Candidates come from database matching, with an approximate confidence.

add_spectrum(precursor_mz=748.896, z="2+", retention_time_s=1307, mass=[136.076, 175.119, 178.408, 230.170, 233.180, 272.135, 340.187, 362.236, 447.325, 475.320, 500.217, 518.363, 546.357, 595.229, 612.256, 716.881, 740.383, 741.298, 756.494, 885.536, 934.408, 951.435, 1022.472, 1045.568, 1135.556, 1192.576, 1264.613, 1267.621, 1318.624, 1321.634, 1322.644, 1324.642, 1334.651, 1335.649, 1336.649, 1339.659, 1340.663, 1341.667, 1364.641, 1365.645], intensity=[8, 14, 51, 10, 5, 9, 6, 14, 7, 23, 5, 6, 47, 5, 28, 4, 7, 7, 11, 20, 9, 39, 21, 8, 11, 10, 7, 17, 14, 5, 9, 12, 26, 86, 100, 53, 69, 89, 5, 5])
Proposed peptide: [TMTpro]-GLAPIEC[Carbamidomethyl]YNR (confident)
Modifications: a TMTpro tag on the N-terminus and carbamidomethylation on C7
Monoisotopic mass: 1495.7778 Da
Intensity explained: 35%
Cleavages seen: 7 of 9
Source protein: Structural maintenance of chromosomes flexible hinge domain-containing protein 1 (SMCHD1, A6NHR9)
Species: Homo sapiens
Neutral mass: 1495.777 Da
Assigned peaks:
- immonium Y, 136.076
- y1, 175.119
- y2-NH3, 272.135
- int PIE, 340.187
- b1, 362.236
- a2, 447.325
- b2, 475.320
- int PIEC[Carbamidomethyl], 500.217
- a3, 518.363
- b3, 546.357
- y4-NH3, 595.229
- y4, 612.256
- prec-NH3^2, 740.383
- y5, 741.298
- b5, 756.494
- b6, 885.536
- y7-NH3, 934.408
- y7, 951.435
- y8, 1022.472
- b7, 1045.568
- y9, 1135.556

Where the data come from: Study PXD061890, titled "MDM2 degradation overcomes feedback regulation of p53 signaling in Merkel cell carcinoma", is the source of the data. Origin (species): Homo sapiens. The protease here was trypsin. Fragmentation: HCD; instrument: Orbitrap Fusion Lumos.